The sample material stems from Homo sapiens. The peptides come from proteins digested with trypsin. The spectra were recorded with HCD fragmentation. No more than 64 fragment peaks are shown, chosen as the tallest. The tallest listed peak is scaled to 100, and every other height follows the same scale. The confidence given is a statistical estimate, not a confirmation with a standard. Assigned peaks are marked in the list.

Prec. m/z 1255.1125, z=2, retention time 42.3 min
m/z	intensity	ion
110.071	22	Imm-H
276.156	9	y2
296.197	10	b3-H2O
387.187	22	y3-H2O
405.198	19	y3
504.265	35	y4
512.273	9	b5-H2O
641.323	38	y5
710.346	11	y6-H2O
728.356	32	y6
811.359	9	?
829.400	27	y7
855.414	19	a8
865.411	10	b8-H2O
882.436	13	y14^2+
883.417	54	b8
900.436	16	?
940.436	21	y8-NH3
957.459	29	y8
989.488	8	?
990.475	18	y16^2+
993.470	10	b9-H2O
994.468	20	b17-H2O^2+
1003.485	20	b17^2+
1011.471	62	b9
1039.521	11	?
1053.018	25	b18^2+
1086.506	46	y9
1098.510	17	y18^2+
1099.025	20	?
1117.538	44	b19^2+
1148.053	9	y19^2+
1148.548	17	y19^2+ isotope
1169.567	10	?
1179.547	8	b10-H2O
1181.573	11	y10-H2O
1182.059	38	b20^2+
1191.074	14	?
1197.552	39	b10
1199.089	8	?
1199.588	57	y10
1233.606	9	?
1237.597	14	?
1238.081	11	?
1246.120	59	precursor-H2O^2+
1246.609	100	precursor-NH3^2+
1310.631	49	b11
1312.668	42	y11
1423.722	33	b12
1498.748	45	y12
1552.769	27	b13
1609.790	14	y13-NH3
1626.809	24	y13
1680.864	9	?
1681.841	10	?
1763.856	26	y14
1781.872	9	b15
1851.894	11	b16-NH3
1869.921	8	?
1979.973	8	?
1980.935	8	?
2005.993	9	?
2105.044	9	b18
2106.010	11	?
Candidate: LTVSESEHQWLLEQTSHVEEK
Assignment confidence: 0.99
Alternatives: n/a
Calculated monoisotopic mass: 2508.2132 Da
Share of listed intensity explained: 87%
Bond coverage: 17 of 20
Precursor neutral mass: 2508.210 Da